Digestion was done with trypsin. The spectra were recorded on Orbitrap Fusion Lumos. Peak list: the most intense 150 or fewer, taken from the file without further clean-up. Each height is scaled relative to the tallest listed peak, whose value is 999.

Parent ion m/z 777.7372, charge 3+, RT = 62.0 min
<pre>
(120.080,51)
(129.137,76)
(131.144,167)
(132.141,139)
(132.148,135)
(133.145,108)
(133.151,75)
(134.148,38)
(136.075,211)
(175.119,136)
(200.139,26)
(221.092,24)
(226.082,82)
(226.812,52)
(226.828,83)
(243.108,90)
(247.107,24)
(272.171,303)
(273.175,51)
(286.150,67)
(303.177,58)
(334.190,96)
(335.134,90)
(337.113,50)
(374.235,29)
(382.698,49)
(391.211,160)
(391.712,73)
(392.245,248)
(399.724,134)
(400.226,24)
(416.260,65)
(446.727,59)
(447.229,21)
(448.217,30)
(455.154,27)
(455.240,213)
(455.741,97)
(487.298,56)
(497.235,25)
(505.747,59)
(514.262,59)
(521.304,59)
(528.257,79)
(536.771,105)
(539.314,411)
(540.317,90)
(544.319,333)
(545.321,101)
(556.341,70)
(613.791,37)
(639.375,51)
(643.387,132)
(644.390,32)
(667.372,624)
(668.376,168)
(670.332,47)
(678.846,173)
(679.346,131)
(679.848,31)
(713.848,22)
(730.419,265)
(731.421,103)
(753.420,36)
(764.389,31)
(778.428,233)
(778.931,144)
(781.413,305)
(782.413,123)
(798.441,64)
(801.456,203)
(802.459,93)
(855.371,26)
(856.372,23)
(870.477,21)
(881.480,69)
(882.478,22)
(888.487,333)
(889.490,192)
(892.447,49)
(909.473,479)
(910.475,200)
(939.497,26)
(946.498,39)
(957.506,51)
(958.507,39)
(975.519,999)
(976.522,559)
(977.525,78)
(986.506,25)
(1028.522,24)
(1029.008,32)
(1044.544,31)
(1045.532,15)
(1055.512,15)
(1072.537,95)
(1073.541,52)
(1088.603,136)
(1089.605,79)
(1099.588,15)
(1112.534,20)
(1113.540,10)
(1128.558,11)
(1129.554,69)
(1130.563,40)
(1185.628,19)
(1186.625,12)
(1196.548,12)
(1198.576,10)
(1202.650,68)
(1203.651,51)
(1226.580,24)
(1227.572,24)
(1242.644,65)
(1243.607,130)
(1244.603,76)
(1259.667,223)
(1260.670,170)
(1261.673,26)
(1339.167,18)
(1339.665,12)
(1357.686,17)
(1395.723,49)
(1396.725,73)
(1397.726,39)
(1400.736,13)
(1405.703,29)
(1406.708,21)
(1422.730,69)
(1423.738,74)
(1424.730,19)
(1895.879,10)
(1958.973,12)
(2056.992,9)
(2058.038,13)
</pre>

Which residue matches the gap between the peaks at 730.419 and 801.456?
The two peaks differ by 71.037; this matches alanine (A), residue mass 71.037.

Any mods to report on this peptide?
Yes. To report: a TMTpro tag on the N-terminus.

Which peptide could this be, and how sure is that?
[+304.2071]-SFQNQYGNISSASVGAIQR - 99%

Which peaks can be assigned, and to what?
120.080: immonium F
129.137: tag reporter
131.144: tag reporter
132.141: tag reporter
132.148: tag reporter
133.145: tag reporter
133.151: tag reporter
134.148: tag reporter
136.075: immonium Y
175.119: y1
221.092: internal YG
243.108: internal QN
286.150: y2-17
303.177: y2
335.134: internal YGN
392.245: b1
416.260: y3
448.217: internal YGNI
487.298: y4
521.304: b2-18
539.314: b2
540.317: b2+i
544.319: y5
545.321: y5+i
639.375: a3
643.387: y6
644.390: y6+i
667.372: b3
668.376: b3+i
730.419: y7
731.421: y7+i
753.420: a4
764.389: b4-17
781.413: b4
782.413: b4+i
801.456: y8
802.459: y8+i
870.477: y9-18
881.480: a5
882.478: a5+i
888.487: y9
889.490: y9+i
892.447: b5-17
909.473: b5
910.475: b5+i
957.506: y10-18
958.507: y10-18+i
975.519: y10
976.522: y10+i
977.525: y10+2i
1044.544: a6
1055.512: b6-17
1072.537: b6
1073.541: b6+i
1088.603: y11
1089.605: y11+i
1112.534: b7-17
1113.540: b7-17+i
1129.554: b7
1130.563: b7+i
1185.628: y12-17
1186.625: y12-17+i
1202.650: y12
1203.651: y12+i
1226.580: b8-17
1242.644: y13-17
1243.607: b8
1244.603: b8+i
1259.667: y13
1260.670: y13+i
1261.673: y13+2i
1405.703: y14-17
1406.708: y14-17+i
1422.730: y14
1423.738: y14+i
1424.730: y14+2i

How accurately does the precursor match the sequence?
Since the calculated m/z is 777.7386, the error works out to -1.8 ppm.

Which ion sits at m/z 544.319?
m/z: 544.319 | Ion: y5 | Description: the last 5 residues (GAIQR), charge 1+

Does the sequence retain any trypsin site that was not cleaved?
Missed sites: 0.